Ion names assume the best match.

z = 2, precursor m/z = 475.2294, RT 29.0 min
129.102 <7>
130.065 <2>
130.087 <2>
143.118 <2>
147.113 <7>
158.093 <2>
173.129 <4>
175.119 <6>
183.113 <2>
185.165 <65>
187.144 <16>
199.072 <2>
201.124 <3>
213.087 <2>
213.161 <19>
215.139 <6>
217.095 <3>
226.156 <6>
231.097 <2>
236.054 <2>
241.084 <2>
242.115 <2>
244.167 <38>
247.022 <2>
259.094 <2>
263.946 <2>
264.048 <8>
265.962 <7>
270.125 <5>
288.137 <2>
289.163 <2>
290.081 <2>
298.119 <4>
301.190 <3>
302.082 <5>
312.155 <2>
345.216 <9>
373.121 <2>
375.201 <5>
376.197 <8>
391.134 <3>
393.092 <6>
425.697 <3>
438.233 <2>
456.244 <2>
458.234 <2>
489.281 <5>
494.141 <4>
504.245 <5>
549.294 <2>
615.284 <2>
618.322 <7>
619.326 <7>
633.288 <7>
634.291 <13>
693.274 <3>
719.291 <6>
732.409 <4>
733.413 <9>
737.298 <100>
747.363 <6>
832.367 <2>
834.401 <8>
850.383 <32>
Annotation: {"y1-NH3": 158.093, "y1": 175.119, "a2": 185.165, "b2": 213.161, "y2": 289.163, "y3": 376.197, "y7^2": 425.697, "y6-H2O": 719.291, "y6": 737.298, "y7-H2O": 832.367, "y7": 850.383}
Ranked matches: {"VLNSC[Carbamidomethyl]SNR": "90%"}
Backbone bonds with an ion: 5 of 7 | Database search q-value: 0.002 | Protein: Glutamate receptor ionotropic, NMDA 2A (GRIN2A, Q12879) | Neutral mass: 948.444 Da | Order taken from the database: N3-C5
Probably mixed in: LSEELSGGR [z=2] - b2 201.124, y5 489.281, y6 618.322, y7 747.363, y8 834.401

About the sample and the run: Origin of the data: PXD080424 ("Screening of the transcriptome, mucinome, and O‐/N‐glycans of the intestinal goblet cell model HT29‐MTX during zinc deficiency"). Biological source: Homo sapiens. The peptides come from proteins digested with trypsin. Fragmentation was carried out by HCD, with Orbitrap Eclipse as the instrument.